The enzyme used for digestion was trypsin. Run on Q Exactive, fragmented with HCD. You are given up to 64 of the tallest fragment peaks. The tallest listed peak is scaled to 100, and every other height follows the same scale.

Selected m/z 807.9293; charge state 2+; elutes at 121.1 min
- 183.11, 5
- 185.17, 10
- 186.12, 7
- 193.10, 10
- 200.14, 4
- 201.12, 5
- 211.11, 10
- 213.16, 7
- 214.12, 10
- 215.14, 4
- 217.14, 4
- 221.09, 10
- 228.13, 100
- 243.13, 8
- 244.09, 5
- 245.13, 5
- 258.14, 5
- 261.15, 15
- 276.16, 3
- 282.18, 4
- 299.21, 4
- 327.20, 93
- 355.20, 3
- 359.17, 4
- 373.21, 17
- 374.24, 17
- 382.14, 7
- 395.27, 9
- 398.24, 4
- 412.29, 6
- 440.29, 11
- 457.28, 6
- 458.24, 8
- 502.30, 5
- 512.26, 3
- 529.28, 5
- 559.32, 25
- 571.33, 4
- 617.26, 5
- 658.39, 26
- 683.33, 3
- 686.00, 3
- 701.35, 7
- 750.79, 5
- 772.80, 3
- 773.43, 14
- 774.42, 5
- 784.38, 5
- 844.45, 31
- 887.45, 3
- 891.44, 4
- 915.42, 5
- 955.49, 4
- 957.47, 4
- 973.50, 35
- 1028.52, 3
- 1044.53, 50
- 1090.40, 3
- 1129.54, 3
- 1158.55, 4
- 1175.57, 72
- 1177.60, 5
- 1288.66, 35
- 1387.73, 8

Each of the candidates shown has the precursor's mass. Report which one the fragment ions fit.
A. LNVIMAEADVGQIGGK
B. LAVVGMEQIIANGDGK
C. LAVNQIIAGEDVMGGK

Candidate A.

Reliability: very strong, 99%
Peak identities: y3 +GGK at 261.15 | y4 +I at 374.24 | y5 +Q at 502.30 | y6 +G at 559.32 | y7 +V at 658.39 | y9 +AD at 844.45 | y10 +E at 973.50 | y11 +A at 1044.53 | y12 +M at 1175.57 | y13 +I at 1288.66 | y14 +V at 1387.73 | b2 +LN at 228.13 | b3 +V at 327.20 | b4 +I at 440.29 | b5 +M at 571.33 | b9 at 957.47 | y2-H2O at 186.12 | y10-H2O at 955.49 | y12-NH3 at 1158.55 | b2-NH3 at 211.11 | a2 at 200.14 | a3 at 299.21 | a4 at 412.29 | int(VI-CO) at 185.17 | int(VI) at 213.16 | int(NV) at 214.12 | int(IM-CO) at 217.14 | int(IM) at 245.13 | int(VGQI) at 398.24 | int(NVIM) at 458.24